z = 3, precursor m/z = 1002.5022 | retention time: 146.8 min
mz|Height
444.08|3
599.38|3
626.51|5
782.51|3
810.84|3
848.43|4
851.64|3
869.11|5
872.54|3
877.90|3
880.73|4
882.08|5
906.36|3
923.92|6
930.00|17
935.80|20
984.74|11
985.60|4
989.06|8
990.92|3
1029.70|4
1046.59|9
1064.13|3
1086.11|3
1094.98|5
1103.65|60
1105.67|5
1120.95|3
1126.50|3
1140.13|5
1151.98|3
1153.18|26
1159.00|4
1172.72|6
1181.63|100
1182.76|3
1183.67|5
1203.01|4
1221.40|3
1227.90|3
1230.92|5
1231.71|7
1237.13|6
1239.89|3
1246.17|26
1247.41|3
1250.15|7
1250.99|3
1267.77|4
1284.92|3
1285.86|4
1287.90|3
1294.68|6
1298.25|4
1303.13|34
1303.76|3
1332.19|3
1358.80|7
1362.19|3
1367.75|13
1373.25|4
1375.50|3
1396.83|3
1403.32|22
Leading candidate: SIAENEGVNDTLVIELAC(+57.02)LLHDTVDEK(+8.01)
How sure: firm
Next best: n/a
Mods: carbamidomethylation on C18 and a heavy SILAC label on K27
Formula: C121[13C]6H209N31[15N]2O48S
Theoretical neutral mass: 3004.4790 Da
Share of listed intensity explained: 54%
Bonds covered: 10 of 26
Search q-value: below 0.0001
Protein match: Uncharacterized protein (NWMN_1993, A0A0H3K9L5)
Protein's organism: Staphylococcus aureus
Order not shown by the fragments: S1-I2, N5-E6, T11-L12, V13-D22, T23-K27
Matched peaks:
599.38	y5
882.08	y15 2+
935.80	y25 3+
989.06	y17 2+
1046.59	y18 2+
1103.65	y19 2+
1153.18	y20 2+
1181.63	y21 2+
1303.13	y23 2+
1367.75	y24 2+
1403.32	y25 2+

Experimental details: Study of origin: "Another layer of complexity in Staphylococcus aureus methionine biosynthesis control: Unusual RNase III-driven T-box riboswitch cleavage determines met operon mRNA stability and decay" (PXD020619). Derived from Staphylococcus aureus subsp. aureus str. Newman. The proteins were cleaved with trypsin. Ion dissociation was performed by CID. Expect fragment mass errors of up to 0.5 m/z.